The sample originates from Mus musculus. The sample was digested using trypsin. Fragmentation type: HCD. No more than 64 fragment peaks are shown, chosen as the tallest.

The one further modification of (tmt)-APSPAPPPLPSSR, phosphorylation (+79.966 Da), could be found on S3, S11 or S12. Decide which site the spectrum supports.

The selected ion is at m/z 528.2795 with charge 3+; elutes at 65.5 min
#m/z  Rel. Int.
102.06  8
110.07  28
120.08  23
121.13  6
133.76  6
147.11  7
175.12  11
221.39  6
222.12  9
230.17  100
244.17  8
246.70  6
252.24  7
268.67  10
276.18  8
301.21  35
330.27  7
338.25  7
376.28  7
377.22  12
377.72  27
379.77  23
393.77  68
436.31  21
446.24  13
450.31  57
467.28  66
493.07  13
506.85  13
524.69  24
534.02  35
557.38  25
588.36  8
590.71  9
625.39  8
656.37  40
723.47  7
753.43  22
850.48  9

Modification site S3, peptide (tmt)-APS(ph)PAPPPLPSSR. Modification at S3 explains y4 at 446.24, y6 at 656.37 and y7 at 753.43; modification at S11 does not. Localization to S3 is in line with y4 at 446.24, y6 at 656.37 and y7 at 753.43; localization to S12 is not.

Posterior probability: 99%
Fragment ions:
175.12 → y1
230.17 → cleaved tag
301.21 → b1
377.22 → y7++
446.24 → y4
467.28 → b3-H3PO4
656.37 → y6
753.43 → y7
850.48 → y8